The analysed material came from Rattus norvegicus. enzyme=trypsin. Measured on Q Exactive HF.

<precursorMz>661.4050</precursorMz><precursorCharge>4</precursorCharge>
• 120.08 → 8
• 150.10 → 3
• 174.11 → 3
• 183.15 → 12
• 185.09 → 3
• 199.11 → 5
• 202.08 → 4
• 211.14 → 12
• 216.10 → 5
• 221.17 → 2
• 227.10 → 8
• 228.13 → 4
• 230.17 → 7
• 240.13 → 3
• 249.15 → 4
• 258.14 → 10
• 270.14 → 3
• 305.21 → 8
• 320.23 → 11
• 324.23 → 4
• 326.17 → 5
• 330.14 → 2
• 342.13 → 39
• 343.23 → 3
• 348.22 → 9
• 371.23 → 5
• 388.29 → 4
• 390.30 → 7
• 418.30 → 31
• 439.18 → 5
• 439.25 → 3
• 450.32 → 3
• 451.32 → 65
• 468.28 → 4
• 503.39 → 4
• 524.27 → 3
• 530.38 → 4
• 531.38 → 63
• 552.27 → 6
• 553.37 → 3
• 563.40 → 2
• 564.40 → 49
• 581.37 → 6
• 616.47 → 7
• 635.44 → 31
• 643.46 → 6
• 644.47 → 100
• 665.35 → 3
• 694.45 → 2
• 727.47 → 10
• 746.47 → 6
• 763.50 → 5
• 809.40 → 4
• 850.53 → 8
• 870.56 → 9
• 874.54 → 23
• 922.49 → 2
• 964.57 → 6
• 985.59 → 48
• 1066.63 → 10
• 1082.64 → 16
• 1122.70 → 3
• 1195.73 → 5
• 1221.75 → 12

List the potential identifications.
(tmtpro)-LLLPEDPLISGLLNSQALK(tmtpro)
Estimated confidence: almost certain, 99%
Runners-up: n/a

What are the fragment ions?
- int. LP-CO, 183.15
- int. PE-CO, 199.11
- int. NS, 202.08
- int. LP, 211.14
- int. SQ, 216.10
- int. PE, 227.10
- int. LN, 228.13
- int. ISG-H2O, 240.13
- int. ISG, 258.14
- tag ion, 305.21
- int. LLP, 324.23
- int. DPL, 326.17
- int. NSQ, 330.14
- int. PED, 342.13
- int. LISG, 371.23
- a1, 390.30
- b1, 418.30
- int. PEDP, 439.18
- int. DPLI, 439.25
- y1, 451.32
- int. PLISG, 468.28
- a2, 503.39
- b2, 531.38
- int. PEDPL, 552.27
- y2, 564.40
- int. PLISGL, 581.37
- a3, 616.47
- y3, 635.44
- b3, 644.47
- int. PEDPLI, 665.35
- y4-NH3, 746.47
- y4, 763.50
- y5, 850.53
- b5, 870.56
- y6, 964.57
- b6, 985.59
- b7, 1082.64
- b8, 1195.73

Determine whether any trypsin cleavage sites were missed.
No.

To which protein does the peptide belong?
Fatty acid synthase (Fasn, P12785), residues 1202 to 1220.

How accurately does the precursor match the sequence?
Calculated m/z: 661.4052; error: -0.2 ppm.